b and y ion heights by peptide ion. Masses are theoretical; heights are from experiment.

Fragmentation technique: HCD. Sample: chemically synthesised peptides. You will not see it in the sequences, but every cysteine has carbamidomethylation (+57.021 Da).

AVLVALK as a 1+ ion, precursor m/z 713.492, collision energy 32
147.113 ... 8 (y1)
171.113 ... 22 (b2)
260.197 ... 24 (y2)
284.197 ... 100 (b3)
331.234 ... 47 (y3)
383.265 ... 42 (b4)
430.302 ... 29 (y4)
454.302 ... 66 (b5)
543.386 ... 16 (y5)
567.386 ... 11 (b6)

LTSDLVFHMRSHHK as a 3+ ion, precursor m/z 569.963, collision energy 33
147.113 ... 16 (y1)
215.139 ... 23 (b2)
284.172 ... 18 (y2)
417.198 ... 5 (b4)
421.231 ... 2 (y3)
466.735 ... 8 (y7²⁺)
508.263 ... 4 (y4)
540.269 ... 19 (y8²⁺)
589.804 ... 16 (y9²⁺)
646.346 ... 29 (y10²⁺)
664.364 ... 4 (y5)
703.859 ... 18 (y11²⁺)
747.375 ... 100 (y12²⁺)
781.388 ... 5 (b13²⁺)
795.404 ... 12 (y6)
797.899 ... 56 (y13²⁺)
932.463 ... 15 (y7)
1079.532 ... 17 (y8)
1178.600 ... 3 (y9)

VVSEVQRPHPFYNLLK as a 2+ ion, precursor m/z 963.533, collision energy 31
147.113 ... 7 (y1)
199.144 ... 8 (b2)
260.197 ... 7 (y2)
286.176 ... 2 (b3)
373.281 ... 3 (y3)
415.219 ... 6 (b4)
487.324 ... 7 (y4)
514.287 ... 2 (b5)
516.783 ... 6 (b9²⁺)
565.309 ... 2 (b10²⁺)
638.844 ... 15 (b11²⁺)
650.387 ... 5 (y5)
720.375 ... 21 (b12²⁺)
756.428 ... 3 (y12²⁺)
777.397 ... 100 (b13²⁺)
798.447 ... 17 (b7)
833.939 ... 51 (b14²⁺)
864.465 ... 8 (y14²⁺)
890.481 ... 18 (b15²⁺)
894.508 ... 19 (y7)
895.500 ... 3 (b8)
913.999 ... 4 (y15²⁺)
1032.558 ... 55 (b9)
1128.620 ... 8 (y9)
1276.680 ... 5 (b11)
1284.721 ... 3 (y10)
1412.780 ... 5 (y11)
1439.743 ... 6 (b12)
1511.848 ... 4 (y12)
1553.786 ... 6 (b13)
1666.870 ... 2 (b14)
1727.923 ... 5 (y14)

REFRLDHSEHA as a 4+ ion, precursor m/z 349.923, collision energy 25
222.098 ... 3 (y4²⁺)
227.114 ... 18 (y2)
286.151 ... 26 (b2)
290.627 ... 7 (y5²⁺)
295.164 ... 6 (b4²⁺)
318.835 ... 19 (b7³⁺)
347.846 ... 3 (b8³⁺)
348.141 ... 1 (y6²⁺)
351.706 ... 2 (b5²⁺)
356.156 ... 5 (y3)
371.181 ... 26 (y9³⁺)
390.860 ... 4 (b9³⁺)
404.683 ... 2 (y7²⁺)
409.219 ... 100 (b6²⁺)
433.219 ... 2 (b3)
436.546 ... 12 (b10³⁺)
443.188 ... 27 (y4)
477.749 ... 11 (b7²⁺)
521.265 ... 4 (b8²⁺)
585.786 ... 31 (b9²⁺)

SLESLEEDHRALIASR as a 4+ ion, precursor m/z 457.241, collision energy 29
175.119 ... 6 (y1)
201.123 ... 36 (b2)
262.151 ... 2 (y2)
308.523 ... 3 (y8³⁺)
330.166 ... 6 (b3)
333.188 ... 8 (y3)
389.879 ... 3 (y10³⁺)
393.751 ... 10 (y7²⁺)
432.893 ... 8 (y11³⁺)
446.272 ... 14 (y4)
462.280 ... 87 (y8²⁺)
470.588 ... 16 (y12³⁺)
499.599 ... 30 (y13³⁺)
519.794 ... 24 (y9²⁺)
542.613 ... 24 (y14³⁺)
559.356 ... 5 (y5)
580.308 ... 5 (y15³⁺)
584.315 ... 62 (y10²⁺)
630.393 ... 8 (y6)
648.836 ... 100 (y11²⁺)
705.378 ... 41 (y12²⁺)
748.894 ... 30 (y13²⁺)
813.416 ... 5 (y14²⁺)

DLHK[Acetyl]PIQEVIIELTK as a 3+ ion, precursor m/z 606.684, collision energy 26
147.113 ... 3 (y1)
229.118 ... 3 (b2)
248.160 ... 8 (y2)
302.189 ... 3 (y5²⁺)
317.171 ... 8 (b5²⁺)
358.731 ... 9 (y6²⁺)
361.245 ... 10 (y3)
366.177 ... 4 (b3)
373.713 ... 16 (b6²⁺)
408.265 ... 5 (y7²⁺)
437.743 ... 30 (b7²⁺)
490.287 ... 25 (y4)
502.264 ... 58 (b8²⁺)
536.283 ... 38 (b4)
536.816 ... 6 (y9²⁺)
551.798 ... 18 (b9²⁺)
603.371 ... 64 (y5)
608.340 ... 4 (b10²⁺)
633.336 ... 10 (b5)
664.882 ... 1 (b11²⁺)
716.455 ... 100 (y6)
746.420 ... 44 (b6)
815.524 ... 44 (y7)
874.478 ... 15 (b7)
944.566 ... 58 (y8)
1003.521 ... 35 (b8)
1072.625 ... 16 (y9)
1102.589 ... 12 (b9)
1215.673 ... 1 (b10)

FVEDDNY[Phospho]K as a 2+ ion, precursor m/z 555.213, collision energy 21
147.113 ... 4 (y1)
247.144 ... 50 (b2)
376.187 ... 7 (b3)
432.145 ... 6 (y6²⁺)
481.679 ... 6 (y7²⁺)
491.214 ... 1 (b4)
504.185 ... 4 (y3)
619.212 ... 5 (y4)
734.239 ... 22 (y5)
863.282 ... 100 (y6)
962.350 ... 10 (y7)

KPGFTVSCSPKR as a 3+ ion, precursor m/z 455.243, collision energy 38
175.119 ... 73 (y1)
200.637 ... 8 (y3²⁺)
226.155 ... 23 (b2)
303.214 ... 6 (y2)
324.168 ... 6 (y5²⁺)
359.200 ... 6 (b7²⁺)
367.684 ... 8 (y6²⁺)
400.267 ... 52 (y3)
417.219 ... 4 (y7²⁺)
430.245 ... 6 (b4)
467.742 ... 8 (y8²⁺)
487.299 ... 38 (y4)
531.293 ... 21 (b5)
541.277 ... 6 (y9²⁺)
569.787 ... 4 (y10²⁺)
618.314 ... 6 (y11²⁺)
630.361 ... 12 (b6)
647.329 ... 35 (y5)
734.361 ... 100 (y6)
833.430 ... 38 (y7)
934.477 ... 29 (y8)
1081.546 ... 6 (y9)
1138.567 ... 17 (y10)

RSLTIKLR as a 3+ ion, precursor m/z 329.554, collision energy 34
175.119 ... 51 (y1)
208.653 ... 2 (y3²⁺)
244.140 ... 27 (b2)
265.195 ... 2 (y4²⁺)
286.182 ... 1 (b5²⁺)
288.203 ... 59 (y2)
357.224 ... 51 (b3)
416.298 ... 100 (y3)
458.272 ... 48 (b4)
529.382 ... 27 (y4)
571.356 ... 4 (b5)
630.430 ... 7 (y5)
830.546 ... 1 (y7)

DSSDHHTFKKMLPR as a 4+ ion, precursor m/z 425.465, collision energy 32
175.119 ... 91 (y1)
203.066 ... 17 (b2)
272.172 ... 65 (y2)
322.699 ... 17 (y5²⁺)
385.256 ... 40 (y3)
386.559 ... 14 (y9³⁺)
386.747 ... 11 (y6²⁺)
432.245 ... 34 (y10³⁺)
470.587 ... 17 (y11³⁺)
499.598 ... 34 (y12³⁺)
510.805 ... 25 (y8²⁺)
516.296 ... 100 (y4)
528.609 ... 15 (y13³⁺)
579.334 ... 27 (y9²⁺)
644.391 ... 43 (y5)
647.864 ... 9 (y10²⁺)
772.486 ... 8 (y6)

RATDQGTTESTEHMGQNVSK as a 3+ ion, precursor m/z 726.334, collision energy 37
147.113 ... 41 (y1)
234.145 ... 99 (y2)
286.643 ... 12 (b5²⁺)
333.213 ... 12 (y3)
444.220 ... 100 (b4)
447.256 ... 11 (y4)
450.721 ... 29 (y8²⁺)
572.279 ... 31 (b5)
609.283 ... 11 (y11²⁺)
629.300 ... 27 (b6)
632.336 ... 51 (y6)
707.813 ... 60 (b13²⁺)
730.348 ... 39 (b7)
763.377 ... 49 (y7)
773.334 ... 19 (b14²⁺)
801.844 ... 32 (b15²⁺)
831.396 ... 35 (b8)
865.874 ... 40 (b16²⁺)
900.436 ... 36 (y8)
922.895 ... 76 (b17²⁺)
960.438 ... 41 (b9)
972.429 ... 19 (b18²⁺)
1029.478 ... 31 (y9)
1148.518 ... 15 (b11)
1277.560 ... 93 (b12)

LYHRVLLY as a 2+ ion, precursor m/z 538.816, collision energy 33
182.081 ... 73 (y1)
277.155 ... 8 (b2)
285.661 ... 11 (b4²⁺)
295.165 ... 23 (y2)
335.195 ... 46 (b5²⁺)
391.737 ... 75 (b6²⁺)
400.742 ... 49 (y6²⁺)
414.214 ... 5 (b3)
448.279 ... 18 (b7²⁺)
482.274 ... 20 (y7²⁺)
570.315 ... 17 (b4)
663.419 ... 27 (y5)
669.383 ... 39 (b5)
782.467 ... 63 (b6)
800.478 ... 100 (y6)
895.551 ... 22 (b7)
963.541 ... 19 (y7)

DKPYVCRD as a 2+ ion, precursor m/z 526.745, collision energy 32
244.129 ... 21 (b2)
290.146 ... 2 (y2)
405.184 ... 84 (y6²⁺)
450.177 ... 8 (y3)
460.226 ... 2 (b7²⁺)
469.232 ... 11 (y7²⁺)
549.245 ... 18 (y4)
712.308 ... 16 (y5)
809.361 ... 100 (y6)

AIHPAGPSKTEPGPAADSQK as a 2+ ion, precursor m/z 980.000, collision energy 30
322.187 ... 97 (b3)
362.203 ... 18 (y3)
477.230 ... 5 (y4)
490.277 ... 5 (b5)
547.299 ... 7 (b6)
716.357 ... 5 (y7)
735.365 ... 6 (y15²⁺)
799.402 ... 5 (b17²⁺)
819.410 ... 100 (y17²⁺)
870.432 ... 59 (y9)
887.940 ... 42 (y18²⁺)
906.947 ... 13 (b19²⁺)
1089.569 ... 22 (b11)
1100.522 ... 6 (y11)
1412.702 ... 13 (y14)
1469.723 ... 8 (y15)
1637.813 ... 42 (y17)